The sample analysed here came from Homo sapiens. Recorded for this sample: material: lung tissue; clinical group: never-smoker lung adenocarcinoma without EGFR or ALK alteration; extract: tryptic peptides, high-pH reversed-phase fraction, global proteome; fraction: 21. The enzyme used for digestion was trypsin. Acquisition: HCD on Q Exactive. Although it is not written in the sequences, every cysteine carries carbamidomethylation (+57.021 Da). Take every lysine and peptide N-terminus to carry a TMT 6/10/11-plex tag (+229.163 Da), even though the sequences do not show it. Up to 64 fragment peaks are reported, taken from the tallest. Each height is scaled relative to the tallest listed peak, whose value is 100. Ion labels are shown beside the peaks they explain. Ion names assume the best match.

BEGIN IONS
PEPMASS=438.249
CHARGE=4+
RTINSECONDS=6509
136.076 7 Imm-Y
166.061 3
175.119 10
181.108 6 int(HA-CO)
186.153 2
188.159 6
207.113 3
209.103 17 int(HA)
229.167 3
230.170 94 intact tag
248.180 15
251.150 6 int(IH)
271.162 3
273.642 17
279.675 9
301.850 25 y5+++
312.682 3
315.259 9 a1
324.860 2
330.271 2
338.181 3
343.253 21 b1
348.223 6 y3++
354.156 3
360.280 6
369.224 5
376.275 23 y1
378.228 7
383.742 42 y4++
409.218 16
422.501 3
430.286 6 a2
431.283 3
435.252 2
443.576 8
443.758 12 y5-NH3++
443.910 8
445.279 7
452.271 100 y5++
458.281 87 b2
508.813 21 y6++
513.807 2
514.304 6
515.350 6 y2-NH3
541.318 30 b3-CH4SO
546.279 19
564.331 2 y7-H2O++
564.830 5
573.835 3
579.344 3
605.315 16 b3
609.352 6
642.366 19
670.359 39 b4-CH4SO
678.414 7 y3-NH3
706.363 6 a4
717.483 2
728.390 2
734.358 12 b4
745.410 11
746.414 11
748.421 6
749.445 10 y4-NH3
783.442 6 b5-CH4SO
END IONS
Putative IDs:
#1 LDM[+15.9949]EIHAYRK: firm, 99%
Bond coverage: 8 of 9; Protein match: Prelamin-A/C (LMNA, P02545); Position in protein: 369-378; Precursor neutral mass: 1748.967 Da; Cleavage: one end was not made by the enzyme